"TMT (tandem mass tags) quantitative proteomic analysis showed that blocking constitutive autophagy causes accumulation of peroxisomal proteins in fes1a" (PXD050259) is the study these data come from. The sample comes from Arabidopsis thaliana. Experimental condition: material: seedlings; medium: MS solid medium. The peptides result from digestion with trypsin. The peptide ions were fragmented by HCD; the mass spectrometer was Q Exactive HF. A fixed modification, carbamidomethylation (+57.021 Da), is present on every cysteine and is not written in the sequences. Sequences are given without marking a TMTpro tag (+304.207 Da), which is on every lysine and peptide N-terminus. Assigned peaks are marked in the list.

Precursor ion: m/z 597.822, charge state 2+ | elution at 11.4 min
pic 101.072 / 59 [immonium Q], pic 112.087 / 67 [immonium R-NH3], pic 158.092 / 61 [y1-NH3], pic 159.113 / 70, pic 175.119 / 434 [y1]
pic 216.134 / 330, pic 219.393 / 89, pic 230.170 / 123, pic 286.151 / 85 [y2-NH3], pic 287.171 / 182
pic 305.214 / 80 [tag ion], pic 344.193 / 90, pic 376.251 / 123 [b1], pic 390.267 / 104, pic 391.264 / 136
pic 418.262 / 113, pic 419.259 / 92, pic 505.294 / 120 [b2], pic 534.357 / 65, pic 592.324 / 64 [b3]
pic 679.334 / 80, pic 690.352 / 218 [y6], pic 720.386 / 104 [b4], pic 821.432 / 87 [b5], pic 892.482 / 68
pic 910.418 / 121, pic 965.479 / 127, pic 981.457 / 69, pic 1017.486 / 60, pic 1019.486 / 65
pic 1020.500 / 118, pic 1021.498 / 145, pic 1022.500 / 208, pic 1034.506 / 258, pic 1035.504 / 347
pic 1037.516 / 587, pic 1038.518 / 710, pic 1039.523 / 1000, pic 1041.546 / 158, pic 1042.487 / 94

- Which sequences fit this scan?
  AESQTAQR (0.99)

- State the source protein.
  (thale cress) hypothetical protein (AT9943_LOCUS8524, A0A7G2EHA6), residues 53 to 60 (not unique: other genes encoding it, 3).